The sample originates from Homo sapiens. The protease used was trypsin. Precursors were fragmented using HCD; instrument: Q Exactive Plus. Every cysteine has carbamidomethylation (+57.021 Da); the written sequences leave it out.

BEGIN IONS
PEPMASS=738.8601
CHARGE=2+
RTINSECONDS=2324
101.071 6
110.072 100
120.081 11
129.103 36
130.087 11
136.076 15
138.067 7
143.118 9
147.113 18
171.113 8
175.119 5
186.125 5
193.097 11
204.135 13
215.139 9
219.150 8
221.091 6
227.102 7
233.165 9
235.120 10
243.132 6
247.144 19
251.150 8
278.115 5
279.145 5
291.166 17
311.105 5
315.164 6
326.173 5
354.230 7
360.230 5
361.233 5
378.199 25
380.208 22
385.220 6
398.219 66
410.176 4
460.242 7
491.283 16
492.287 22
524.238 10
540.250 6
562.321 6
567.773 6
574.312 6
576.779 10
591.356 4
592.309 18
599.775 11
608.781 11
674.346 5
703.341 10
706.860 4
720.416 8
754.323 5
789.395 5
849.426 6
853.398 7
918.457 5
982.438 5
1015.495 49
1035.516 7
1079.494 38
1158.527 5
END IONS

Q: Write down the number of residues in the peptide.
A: Its length is 12 residues.

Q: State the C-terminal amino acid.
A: K, that is, lysine.

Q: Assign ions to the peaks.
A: immonium H (110.072); immonium F (120.081); y1-H2O (129.103); y1-NH3 (130.087); y1 (147.113); internal-PE (227.102); a2 (233.165); internal-HP (235.120); internal-LH (251.150); internal-PEV (326.173); b3-H2O (380.208); b3 (398.219); y4-CH4SO (460.242); y4 (524.238); y9^2 (540.250); y10-CH4SO^2 (576.779); y10-H2O^2 (599.775); y10^2 (608.781); prec-CH4SO^2 (706.860); y6 (754.323); y7-CH4SO (789.395); y7 (853.398); y8 (982.438); y9-CH4SO (1015.495); y9 (1079.494)

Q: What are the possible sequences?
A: {"FLHPEVTETM[Oxidation]EK": 0.99}

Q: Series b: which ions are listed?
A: b3.

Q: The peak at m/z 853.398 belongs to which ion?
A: That peak, m/z 853.398, is y7: the last 7 residues (VTETMEK), charge 1+.